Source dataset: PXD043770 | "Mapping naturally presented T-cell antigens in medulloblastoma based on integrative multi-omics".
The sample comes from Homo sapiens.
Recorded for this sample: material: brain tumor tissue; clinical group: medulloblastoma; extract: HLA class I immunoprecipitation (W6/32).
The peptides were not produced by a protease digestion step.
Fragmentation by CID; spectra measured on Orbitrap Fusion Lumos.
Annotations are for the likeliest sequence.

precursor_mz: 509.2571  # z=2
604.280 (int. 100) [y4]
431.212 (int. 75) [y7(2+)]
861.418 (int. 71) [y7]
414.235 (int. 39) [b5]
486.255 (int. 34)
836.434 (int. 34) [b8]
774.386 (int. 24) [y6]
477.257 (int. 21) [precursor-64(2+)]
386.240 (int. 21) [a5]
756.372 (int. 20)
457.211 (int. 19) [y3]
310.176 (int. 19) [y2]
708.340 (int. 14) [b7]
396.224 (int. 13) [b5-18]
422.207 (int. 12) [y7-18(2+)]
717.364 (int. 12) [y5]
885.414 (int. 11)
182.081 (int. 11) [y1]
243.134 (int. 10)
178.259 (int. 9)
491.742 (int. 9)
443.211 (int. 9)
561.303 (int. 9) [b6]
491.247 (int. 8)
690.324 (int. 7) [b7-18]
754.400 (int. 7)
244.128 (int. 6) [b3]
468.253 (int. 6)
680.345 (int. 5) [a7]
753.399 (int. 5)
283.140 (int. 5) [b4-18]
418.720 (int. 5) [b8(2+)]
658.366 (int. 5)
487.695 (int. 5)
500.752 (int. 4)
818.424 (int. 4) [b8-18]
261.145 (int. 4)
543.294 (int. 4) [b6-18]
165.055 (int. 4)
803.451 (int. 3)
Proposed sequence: GVSGIFM[Oxidation]KY
Estimated probability: 99%
Mods: oxidation on M7
Formula: C47H72N10O13S
Calculated mass: 1016.5001 Da
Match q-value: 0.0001
Protein match: Endoplasmic reticulum-Golgi intermediate compartment protein 2 (ERGIC2, Q96RQ1)